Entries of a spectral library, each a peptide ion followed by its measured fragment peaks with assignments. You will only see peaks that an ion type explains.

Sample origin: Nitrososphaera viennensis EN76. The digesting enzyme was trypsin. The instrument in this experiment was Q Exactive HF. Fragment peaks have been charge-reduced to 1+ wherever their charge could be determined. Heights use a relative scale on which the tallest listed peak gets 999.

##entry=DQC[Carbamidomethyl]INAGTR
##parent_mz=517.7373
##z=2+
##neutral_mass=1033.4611
m/z,abundance,ion
84.045,33,imm. Q-17
86.097,410,imm. L/I
88.040,204,a1
129.066,61,AG internal
133.043,153,imm. C(cam)
158.093,31,y1-17
175.119,140,y1
216.098,55,a2
226.082,92,b2-18
227.066,175,b2-17
228.134,122,IN internal
244.093,408,b2
246.127,114,C[Carbamidomethyl]I-28 internal
274.122,33,C[Carbamidomethyl]I internal
333.188,136,y3
376.130,25,a3
387.096,73,b3-17
396.195,27,y7^2
404.123,190,b3
404.225,196,y4
501.241,81,y5-17
631.352,525,y6
774.356,27,y7-17
791.382,999,y7
901.434,48,y8-18
902.414,29,y8-17
//
Reliability: 99%

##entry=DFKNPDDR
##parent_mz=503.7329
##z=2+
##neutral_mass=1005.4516
m/z,abundance,ion
70.066,112,imm. P
84.081,260,imm. K-17
120.081,127,imm. F
175.119,374,y1
235.107,526,a2
290.145,947,y2
487.231,66,b4-18
488.212,88,b4-17
599.241,123,y5-17
616.267,999,y5
727.337,77,y6-17
744.363,739,y6
891.431,229,y7
//
Reliability: 99%

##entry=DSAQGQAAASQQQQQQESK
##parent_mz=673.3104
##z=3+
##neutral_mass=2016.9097
m/z,abundance,ion
147.113,177,y1
175.071,290,a2
185.056,443,b2-18
186.087,195,QG internal
200.103,287,AQ internal
203.066,290,b2
216.098,237,SQ internal
234.145,649,y2
256.094,999,b3-18
257.124,535,QQ internal
274.103,164,b3
287.135,121,SAQ internal
328.161,136,GQAA internal
345.176,318,y3-18
363.187,360,y3
385.184,220,QQQ internal
402.163,225,b4
415.193,114,ASQQ internal
429.207,120,y7-18^2
459.183,128,b5
473.234,119,y4-18
474.219,264,y4-17
491.247,418,y4
557.267,187,y9-18^2
587.239,154,b6
601.288,139,y5-18
602.277,295,y5-17
619.305,552,y5
641.254,116,b7-17
658.279,438,b7
711.306,123,b8-18
730.335,524,y6-17
747.363,810,y6
800.352,197,b9
857.411,163,y7-18
858.395,571,y7-17
875.423,895,y7
985.465,338,y8-18
986.454,547,y8-17
1003.479,784,y8
1114.510,259,y9-17
1131.536,190,y9
1201.543,134,y10-17
1218.577,269,y10
1272.583,123,y11-17
1289.606,307,y11
1360.641,138,y12
//
Reliability: 99%